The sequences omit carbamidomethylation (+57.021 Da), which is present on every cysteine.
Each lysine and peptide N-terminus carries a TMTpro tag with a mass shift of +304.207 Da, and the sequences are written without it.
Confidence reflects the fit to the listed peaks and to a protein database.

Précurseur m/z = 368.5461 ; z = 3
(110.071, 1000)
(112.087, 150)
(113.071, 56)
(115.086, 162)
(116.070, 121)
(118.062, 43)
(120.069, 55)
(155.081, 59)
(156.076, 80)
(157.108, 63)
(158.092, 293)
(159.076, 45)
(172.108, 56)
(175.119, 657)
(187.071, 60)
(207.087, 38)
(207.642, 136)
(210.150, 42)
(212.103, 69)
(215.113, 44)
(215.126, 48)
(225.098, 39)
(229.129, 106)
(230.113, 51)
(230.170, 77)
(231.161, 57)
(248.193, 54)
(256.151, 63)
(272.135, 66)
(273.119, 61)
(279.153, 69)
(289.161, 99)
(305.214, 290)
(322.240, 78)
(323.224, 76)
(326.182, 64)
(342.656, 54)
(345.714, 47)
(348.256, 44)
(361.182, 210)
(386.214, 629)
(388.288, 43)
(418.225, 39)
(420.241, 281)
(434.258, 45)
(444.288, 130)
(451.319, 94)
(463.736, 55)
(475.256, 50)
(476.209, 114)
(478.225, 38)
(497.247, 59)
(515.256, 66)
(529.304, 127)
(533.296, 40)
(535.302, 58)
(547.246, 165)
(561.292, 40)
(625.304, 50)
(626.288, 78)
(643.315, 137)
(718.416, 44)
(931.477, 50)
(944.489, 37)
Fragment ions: 175.119 (y1), 289.161 (y3), 386.214 (y4), 515.256 (y5), 643.315 (y6), 231.161 (b1^2), 718.416 (b3), 157.108 (y1-H2O), 158.092 (y1-NH3), 215.113 (y2-NH3), 272.135 (y3-NH3), 497.247 (y5-H2O), 625.304 (y6-H2O), 626.288 (y6-NH3), 212.103 (internal PGG), 112.087 (Imm-R-NH3), 305.214 (whole tag)
Potential peptides: {"RQEPGGR": "high, 99%"}
Mass error: -0.3 ppm
Cleavages seen: 5 of 6
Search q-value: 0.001
Residues whose order the peaks leave open: none

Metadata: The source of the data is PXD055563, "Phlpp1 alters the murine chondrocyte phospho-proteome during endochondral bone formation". Material from Mus musculus was analysed. Experimental condition: material: chondrocytes; extract: total protein (unenriched); fraction: 02. Cleavage enzyme: trypsin. Mass spectrometer: Orbitrap Fusion Lumos.